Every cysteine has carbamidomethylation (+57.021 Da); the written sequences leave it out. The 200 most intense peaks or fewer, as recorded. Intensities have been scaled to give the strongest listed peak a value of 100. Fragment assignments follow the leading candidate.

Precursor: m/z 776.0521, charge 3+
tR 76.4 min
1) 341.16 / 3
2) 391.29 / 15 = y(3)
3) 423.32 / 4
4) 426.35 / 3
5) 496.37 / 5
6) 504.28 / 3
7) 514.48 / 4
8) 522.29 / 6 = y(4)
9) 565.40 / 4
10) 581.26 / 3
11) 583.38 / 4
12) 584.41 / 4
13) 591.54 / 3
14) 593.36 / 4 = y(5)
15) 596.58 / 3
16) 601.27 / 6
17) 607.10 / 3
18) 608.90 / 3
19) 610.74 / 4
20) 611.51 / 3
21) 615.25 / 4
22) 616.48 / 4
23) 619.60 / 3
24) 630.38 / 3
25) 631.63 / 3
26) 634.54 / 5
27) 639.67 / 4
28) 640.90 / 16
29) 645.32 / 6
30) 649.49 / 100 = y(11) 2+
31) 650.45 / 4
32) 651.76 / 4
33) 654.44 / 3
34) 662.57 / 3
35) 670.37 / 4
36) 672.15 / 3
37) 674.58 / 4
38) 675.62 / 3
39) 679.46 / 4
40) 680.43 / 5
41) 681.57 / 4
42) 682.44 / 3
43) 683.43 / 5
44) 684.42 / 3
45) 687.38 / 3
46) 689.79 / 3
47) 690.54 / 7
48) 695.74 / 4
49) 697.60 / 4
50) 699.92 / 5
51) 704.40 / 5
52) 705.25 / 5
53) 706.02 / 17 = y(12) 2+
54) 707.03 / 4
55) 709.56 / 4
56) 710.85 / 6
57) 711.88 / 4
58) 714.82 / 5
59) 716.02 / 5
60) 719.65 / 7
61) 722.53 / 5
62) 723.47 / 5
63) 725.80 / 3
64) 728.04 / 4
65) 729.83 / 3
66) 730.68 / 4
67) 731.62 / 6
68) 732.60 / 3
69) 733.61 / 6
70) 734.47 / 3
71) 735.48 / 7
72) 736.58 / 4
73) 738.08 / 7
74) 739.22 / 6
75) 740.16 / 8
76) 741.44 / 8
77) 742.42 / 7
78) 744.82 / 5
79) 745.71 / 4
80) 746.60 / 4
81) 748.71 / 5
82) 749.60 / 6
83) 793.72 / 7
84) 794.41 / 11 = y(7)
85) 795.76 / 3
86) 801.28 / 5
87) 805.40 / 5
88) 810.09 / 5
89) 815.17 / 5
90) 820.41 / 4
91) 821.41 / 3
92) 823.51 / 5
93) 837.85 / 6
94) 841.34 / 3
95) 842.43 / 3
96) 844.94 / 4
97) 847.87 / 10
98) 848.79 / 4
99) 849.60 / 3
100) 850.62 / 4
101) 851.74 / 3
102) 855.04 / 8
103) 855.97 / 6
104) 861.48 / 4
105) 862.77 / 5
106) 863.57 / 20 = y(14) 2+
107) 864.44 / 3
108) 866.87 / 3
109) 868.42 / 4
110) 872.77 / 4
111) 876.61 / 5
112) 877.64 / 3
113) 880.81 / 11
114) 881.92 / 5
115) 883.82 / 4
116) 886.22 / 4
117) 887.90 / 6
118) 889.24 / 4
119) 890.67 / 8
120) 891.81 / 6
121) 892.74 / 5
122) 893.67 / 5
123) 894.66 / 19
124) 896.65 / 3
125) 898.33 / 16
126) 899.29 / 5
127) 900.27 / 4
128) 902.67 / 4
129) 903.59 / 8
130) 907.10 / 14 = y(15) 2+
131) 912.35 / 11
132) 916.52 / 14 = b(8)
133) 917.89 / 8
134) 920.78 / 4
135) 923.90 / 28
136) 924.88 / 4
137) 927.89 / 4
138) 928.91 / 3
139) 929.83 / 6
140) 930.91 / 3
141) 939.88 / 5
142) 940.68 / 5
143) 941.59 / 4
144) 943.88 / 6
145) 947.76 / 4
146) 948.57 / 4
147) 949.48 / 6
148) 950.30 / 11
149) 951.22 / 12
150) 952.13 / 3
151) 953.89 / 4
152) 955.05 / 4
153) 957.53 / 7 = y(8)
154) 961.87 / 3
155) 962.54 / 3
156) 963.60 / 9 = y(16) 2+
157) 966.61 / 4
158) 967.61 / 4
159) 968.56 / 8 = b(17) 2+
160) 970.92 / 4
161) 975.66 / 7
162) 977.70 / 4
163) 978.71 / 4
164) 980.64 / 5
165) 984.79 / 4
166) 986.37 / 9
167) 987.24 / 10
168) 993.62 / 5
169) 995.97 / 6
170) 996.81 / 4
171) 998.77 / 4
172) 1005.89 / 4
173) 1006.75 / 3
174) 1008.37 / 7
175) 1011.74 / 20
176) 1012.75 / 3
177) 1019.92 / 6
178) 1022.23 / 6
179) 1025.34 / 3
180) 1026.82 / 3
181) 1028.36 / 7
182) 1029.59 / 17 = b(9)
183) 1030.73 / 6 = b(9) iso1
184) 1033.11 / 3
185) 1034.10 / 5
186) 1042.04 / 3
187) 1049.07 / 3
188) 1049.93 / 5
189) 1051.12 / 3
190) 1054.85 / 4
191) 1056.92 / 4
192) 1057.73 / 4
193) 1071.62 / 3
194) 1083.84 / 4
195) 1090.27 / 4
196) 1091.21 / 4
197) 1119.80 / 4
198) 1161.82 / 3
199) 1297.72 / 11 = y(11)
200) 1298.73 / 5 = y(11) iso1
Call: TSVLLSWEIPENYNSAMPFK (almost certain, 99%)
Mass error: -0.3 ppm; Neutral mass: 2325.134 Da

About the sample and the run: Organisms in this study: Mus musculus and Rattus norvegicus. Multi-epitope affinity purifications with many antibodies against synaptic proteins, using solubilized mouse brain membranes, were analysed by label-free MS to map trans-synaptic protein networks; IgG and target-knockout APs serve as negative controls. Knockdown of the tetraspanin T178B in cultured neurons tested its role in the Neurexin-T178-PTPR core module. The sample: material: brain membrane fraction; treatment: affinity purification with anti-NRX1-3; method: Orbitrap Elite, CID top10. Protein cleavage by trypsin. The spectra were recorded with CID fragmentation. Expect fragment mass errors of up to 0.5 m/z.